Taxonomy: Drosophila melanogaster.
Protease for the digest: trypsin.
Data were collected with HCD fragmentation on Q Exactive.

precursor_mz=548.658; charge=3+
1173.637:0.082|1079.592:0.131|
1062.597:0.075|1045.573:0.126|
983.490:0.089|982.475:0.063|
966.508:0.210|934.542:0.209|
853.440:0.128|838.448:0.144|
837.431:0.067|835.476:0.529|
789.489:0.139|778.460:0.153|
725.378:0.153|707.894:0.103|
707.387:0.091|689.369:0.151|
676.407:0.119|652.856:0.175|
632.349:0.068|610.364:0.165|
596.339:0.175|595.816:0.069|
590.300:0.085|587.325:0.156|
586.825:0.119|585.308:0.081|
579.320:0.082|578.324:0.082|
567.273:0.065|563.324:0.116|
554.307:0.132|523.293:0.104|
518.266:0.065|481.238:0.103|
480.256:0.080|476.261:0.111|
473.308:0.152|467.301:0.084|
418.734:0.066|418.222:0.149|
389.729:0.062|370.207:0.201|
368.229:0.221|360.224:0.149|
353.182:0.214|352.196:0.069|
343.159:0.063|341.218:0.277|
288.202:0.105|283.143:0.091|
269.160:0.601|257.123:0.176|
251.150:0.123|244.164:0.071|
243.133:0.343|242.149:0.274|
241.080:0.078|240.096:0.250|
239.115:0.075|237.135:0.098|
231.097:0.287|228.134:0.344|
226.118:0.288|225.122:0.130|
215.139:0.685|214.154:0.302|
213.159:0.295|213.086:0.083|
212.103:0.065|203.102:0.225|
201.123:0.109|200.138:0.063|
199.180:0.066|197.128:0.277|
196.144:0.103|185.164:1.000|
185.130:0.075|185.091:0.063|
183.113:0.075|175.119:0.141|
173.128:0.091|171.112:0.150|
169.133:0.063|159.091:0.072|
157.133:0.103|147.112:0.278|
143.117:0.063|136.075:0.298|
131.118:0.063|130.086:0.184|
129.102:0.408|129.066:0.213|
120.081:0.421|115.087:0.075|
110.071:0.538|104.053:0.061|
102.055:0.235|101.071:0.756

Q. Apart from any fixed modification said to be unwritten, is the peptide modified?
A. Negative.

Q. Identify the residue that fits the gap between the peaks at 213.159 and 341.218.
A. gap=128.059; residue=glutamine (Q); residue mass=128.059

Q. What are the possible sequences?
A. IVQIQQVGPAHLNVK (confidence 99%)

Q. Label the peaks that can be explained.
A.
147.112: y1
360.224: y3
473.308: y4
610.364: y5
778.460: y7
389.729: y7²⁺
835.476: y8
934.542: y9
1062.597: y10
213.159: b2
341.218: b3
129.102: y1-H2O
130.086: y1-NH3
1045.573: y10-NH3
523.293: y10-NH3²⁺
1173.637: y11-NH3
587.325: y11-NH3²⁺
707.894: y13-NH3²⁺
185.164: a2
226.118: int(GPA)
370.207: int(QIQ)
632.349: int(PAHLNV)
101.071: Imm-Q
110.071: Imm-H

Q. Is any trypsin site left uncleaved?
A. No missed sites.

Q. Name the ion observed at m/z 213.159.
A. m/z 213.159 is labelled b2, which refers to the first 2 residues (IV), charge 1+.